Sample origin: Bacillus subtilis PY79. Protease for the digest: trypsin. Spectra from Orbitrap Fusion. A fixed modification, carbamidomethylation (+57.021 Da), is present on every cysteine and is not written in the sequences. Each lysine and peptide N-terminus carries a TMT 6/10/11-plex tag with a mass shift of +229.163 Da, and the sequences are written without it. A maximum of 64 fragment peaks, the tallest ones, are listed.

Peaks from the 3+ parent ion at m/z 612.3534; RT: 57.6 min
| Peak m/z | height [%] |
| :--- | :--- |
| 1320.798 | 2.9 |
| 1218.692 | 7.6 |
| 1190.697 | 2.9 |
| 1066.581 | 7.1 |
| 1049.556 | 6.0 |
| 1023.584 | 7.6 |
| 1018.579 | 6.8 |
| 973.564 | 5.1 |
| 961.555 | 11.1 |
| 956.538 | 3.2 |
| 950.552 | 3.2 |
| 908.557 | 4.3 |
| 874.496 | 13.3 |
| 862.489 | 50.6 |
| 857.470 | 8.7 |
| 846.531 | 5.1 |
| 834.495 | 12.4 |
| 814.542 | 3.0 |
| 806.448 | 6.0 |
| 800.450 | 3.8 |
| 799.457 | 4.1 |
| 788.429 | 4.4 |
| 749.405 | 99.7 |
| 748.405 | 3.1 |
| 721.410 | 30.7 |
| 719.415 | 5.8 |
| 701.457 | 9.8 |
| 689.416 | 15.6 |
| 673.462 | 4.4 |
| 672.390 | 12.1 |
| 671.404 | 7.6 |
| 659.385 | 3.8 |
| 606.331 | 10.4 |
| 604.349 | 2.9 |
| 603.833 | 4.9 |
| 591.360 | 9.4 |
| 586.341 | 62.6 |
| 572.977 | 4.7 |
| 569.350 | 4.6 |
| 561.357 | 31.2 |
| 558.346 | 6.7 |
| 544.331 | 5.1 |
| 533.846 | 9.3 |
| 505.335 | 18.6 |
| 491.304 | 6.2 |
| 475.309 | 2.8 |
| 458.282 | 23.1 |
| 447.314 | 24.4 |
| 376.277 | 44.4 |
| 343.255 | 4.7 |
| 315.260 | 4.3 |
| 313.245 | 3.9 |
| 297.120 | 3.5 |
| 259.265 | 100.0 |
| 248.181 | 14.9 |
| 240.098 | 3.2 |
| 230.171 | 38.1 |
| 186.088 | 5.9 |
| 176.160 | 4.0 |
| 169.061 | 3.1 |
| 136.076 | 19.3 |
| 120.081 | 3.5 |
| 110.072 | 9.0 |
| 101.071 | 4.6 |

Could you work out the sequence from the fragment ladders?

For the precursor at m/z 612.3534 in charge state 3+, the neutral mass is 1834.038 Da.

y ladder (C-terminus first), start = water + proton (19.018):
y1 376.277: +357.259 = K(+229.16)
y2 447.314: +71.037 = A
y3 561.357: +114.043 = N
y4 689.416: +128.059 = Q
y6 874.496: +185.080 = perhaps A + N, or G + Q (order unknown)
y7 973.564: +99.068 = V
Subtracting the last y ion from MH+: 861.48 = a stretch of undetermined residues

b-ion ladder, read starting at the N-terminus, from a single proton (1.007):
b1 343.255: +342.248 = L/I with the terminal +229.16
b2 458.282: +115.027 = D
b3 586.341: +128.059 = Q
b4 749.405: +163.064 = Y
b5 862.489: +113.084 = L/I
b6 961.555: +99.066 = V
b7 1018.579: +57.024 = G

From b 1018.579, y 689.416 and the neutral mass: 128.06 = Q

Match: LDQYIVGQQNAK, calculated mass 1834.035 Da. The mass differences alone cannot distinguish L from I.

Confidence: 0.99
Explained peaks: 749.405 b4+; 586.341 b3+; 862.489 b5+; 376.277 y1+; 230.171 whole tag; 561.357 y3+; 721.410 a4+; 447.314 y2+; 458.282 b2+; 136.076 imm(Y); 689.416 y4+; 874.496 y6+; 834.495 a5+; 672.390 y4-NH3+; 961.555 b6+; 857.470 y6-NH3+; 671.404 y4-H2O+; 1018.579 b7+; 558.346 a3+; 186.088 internal-GQ; 973.564 y7+; 544.331 y3-NH3+; 343.255 b1+; 101.071 imm(Q); 315.260 a1+; 800.450 y5-NH3+; 956.538 y7-NH3+